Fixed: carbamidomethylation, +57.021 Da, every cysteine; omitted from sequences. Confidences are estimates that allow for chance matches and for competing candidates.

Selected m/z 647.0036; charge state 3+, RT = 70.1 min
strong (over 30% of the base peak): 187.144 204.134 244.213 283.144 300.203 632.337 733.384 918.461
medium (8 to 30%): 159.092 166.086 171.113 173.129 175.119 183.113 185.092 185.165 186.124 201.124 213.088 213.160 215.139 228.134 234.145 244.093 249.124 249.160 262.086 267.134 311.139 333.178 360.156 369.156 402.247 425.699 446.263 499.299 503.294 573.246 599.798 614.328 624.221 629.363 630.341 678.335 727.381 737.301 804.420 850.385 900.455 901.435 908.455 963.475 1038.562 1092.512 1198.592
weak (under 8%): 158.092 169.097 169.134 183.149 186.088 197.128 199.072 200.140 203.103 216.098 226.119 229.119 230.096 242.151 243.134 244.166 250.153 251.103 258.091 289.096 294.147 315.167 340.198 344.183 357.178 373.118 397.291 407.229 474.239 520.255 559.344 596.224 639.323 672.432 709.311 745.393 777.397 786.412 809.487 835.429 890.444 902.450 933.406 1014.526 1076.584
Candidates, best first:
* IVNM[Oxidation]LGTYLNATETNLR, probability 99%
Modifications: oxidation on M4 | Calculated mass: 1937.9881 Da | Error: +0.5 ppm | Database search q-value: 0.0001 | Organism: Entamoeba histolytica | Observed mass: 1937.989 Da | Residues the ladder does not order: I1-V2, N3-M4, L5-T7, N15-L16
Ion assignments: y1-NH3 at 158.09, y1 at 175.12, a2 at 185.17, b2 at 213.16, y3 at 402.25, b4 at 474.24, y4 at 503.29, y5-H2O at 614.33, y5 at 632.34, y11-H2O++ at 639.32, b7-H2O at 727.38, y6 at 733.38, b7 at 745.39, y7-H2O at 786.41, y7 at 804.42, b8-H2O at 890.44, y8-H2O at 900.46, y8-NH3 at 901.44, b8 at 908.46, y8 at 918.46, y9-NH3 at 1014.53

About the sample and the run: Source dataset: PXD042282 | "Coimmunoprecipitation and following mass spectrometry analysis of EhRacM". This sample is of Entamoeba histolytica HM-1:IMSS origin. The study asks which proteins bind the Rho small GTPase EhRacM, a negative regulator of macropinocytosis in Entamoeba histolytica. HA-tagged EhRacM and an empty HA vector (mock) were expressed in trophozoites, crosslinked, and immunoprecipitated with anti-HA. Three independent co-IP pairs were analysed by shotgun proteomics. Sample conditions: strain: HM-1:IMSS; material: trophozoites; genotype: HA-EhRacM overexpression; treatment: DSP crosslinking; medium: BIS medium; extract: anti-HA co-immunoprecipitation eluate. Proteolysis: trypsin. Instrument | Orbitrap Fusion Lumos.